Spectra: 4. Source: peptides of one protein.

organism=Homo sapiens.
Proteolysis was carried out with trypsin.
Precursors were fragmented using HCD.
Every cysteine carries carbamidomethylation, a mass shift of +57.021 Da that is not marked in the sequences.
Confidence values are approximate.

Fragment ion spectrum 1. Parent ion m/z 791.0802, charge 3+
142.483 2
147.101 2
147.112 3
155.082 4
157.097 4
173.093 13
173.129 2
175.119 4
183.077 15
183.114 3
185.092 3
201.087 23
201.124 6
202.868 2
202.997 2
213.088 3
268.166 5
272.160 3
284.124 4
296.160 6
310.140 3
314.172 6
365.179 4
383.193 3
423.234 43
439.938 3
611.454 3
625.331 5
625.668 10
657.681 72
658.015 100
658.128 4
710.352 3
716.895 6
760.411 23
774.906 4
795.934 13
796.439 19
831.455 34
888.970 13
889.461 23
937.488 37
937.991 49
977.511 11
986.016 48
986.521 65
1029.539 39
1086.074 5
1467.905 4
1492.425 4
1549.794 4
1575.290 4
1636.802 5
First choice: EAISPPDAASAAPLRTITADTFR (confidence 99%)
Assignments: 157.097 internal SP-CO, 173.093 a2, 173.129 internal IS-CO, 175.119 y1, 183.077 b2-H2O, 183.114 internal IS-H2O, 185.092 internal SP, 201.087 b2, 201.124 internal IS, 213.088 internal PD, 272.160 internal AIS, 284.124 internal PDA, 296.160 b3-H2O, 310.140 internal PPD, 314.172 b3, 383.193 b4-H2O, 423.234 y3, 710.352 y6, 716.895 y13(2+), 760.411 y14(2+), 774.906 b16(2+), 795.934 y15(2+), 796.439 y15(2+) iso1, 831.455 b17(2+), 888.970 y17(2+), 937.488 y18(2+), 937.991 y18(2+) iso1, 977.511 y19-NH3(2+), 986.016 y19(2+), 986.521 y19(2+) iso1, 1029.539 y20(2+), 1086.074 y21(2+)

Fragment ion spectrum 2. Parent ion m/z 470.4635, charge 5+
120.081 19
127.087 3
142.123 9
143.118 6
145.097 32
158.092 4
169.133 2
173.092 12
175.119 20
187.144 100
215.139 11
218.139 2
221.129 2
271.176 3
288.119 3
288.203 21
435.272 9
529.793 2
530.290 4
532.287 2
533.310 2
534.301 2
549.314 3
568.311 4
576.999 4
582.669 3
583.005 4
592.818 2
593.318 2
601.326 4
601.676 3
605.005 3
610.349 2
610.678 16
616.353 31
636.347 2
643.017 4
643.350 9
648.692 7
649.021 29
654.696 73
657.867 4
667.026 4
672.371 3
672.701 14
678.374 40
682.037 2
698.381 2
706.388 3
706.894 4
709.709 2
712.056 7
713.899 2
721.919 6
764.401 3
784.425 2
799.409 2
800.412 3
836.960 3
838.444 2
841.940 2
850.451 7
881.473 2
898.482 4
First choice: TITADTFRKLFRVYSNFLR (confidence 99%)
Assignments: 120.081 imm. F, 145.097 internal TA-CO, 158.092 y1-NH3, 173.092 internal TA, 175.119 y1, 187.144 a2, 215.139 b2, 218.139 y3(2+), 271.176 y2-NH3, 288.119 internal TAD, 288.203 y2, 435.272 y3, 532.287 y4-NH3, 549.314 y4, 582.669 y13(3+), 583.005 y13(3+) iso1, 592.818 y9-NH3(2+), 593.318 y9-NH3(2+) iso1, 601.326 y9(2+), 616.353 y14(3+), 636.347 y5, 654.696 y15(3+), 657.867 y10(2+), 678.374 y16(3+), 712.056 y17(3+), 721.919 y11(2+), 799.409 y6, 898.482 y7

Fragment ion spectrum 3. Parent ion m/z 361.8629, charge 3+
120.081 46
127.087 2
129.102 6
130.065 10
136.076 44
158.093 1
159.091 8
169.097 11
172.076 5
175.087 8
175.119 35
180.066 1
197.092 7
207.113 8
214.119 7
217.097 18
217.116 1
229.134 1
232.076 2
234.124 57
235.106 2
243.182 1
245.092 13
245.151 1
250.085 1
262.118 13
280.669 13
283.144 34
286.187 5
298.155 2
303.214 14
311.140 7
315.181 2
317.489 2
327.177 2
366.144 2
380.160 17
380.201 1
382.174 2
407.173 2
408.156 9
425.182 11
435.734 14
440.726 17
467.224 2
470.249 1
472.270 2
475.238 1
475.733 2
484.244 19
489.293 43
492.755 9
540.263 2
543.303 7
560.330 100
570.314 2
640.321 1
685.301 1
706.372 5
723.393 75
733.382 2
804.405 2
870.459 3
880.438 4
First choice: VNFYAWKR (confidence 99%)
Assignments: 120.081 imm. F, 136.076 imm. Y, 158.093 y1-NH3, 159.091 imm. W, 175.119 y1, 197.092 b2-NH3, 207.113 internal YA-CO, 214.119 b2, 234.124 internal NF-CO, 235.106 internal YA, 245.151 y3(2+), 262.118 internal NF, 280.669 y4(2+), 283.144 internal FY-CO, 286.187 y2-NH3, 303.214 y2, 311.140 internal FY, 315.181 internal WK, 382.174 internal FYA, 425.182 internal NFY, 435.734 y6(2+), 472.270 y3-NH3, 484.244 y7-NH3(2+), 489.293 y3, 492.755 y7(2+), 543.303 y4-NH3, 560.330 y4, 706.372 y5-NH3, 723.393 y5, 870.459 y6

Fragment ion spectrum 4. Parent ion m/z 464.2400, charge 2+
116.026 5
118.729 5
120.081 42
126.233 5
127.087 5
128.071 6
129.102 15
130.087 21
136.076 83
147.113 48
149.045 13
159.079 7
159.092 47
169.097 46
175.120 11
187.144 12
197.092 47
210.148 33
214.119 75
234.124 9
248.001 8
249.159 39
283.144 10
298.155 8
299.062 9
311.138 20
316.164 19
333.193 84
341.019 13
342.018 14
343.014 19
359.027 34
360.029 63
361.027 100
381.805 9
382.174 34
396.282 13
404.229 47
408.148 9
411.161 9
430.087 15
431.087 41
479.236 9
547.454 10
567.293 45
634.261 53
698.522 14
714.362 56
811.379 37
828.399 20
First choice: VNFYAWK (confidence 99%)
Assignments: 120.081 imm. F, 129.102 y1-H2O, 130.087 y1-NH3, 136.076 imm. Y, 147.113 y1, 159.092 imm. W, 197.092 b2-NH3, 214.119 b2, 283.144 internal FY-CO, 311.138 internal FY, 316.164 y2-NH3, 333.193 y2, 382.174 internal FYA, 404.229 y3, 567.293 y4, 714.362 y5, 811.379 y6-NH3, 828.399 y6

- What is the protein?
  Erythropoietin (EPO, P01588).

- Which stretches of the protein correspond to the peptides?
  VNFYAWK (73-79), VNFYAWKR (73-80), EAISPPDAASAAPLRTITADTFR (144-166), TITADTFRKLFRVYSNFLR (159-177).

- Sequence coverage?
  22% (42 of 193 residues).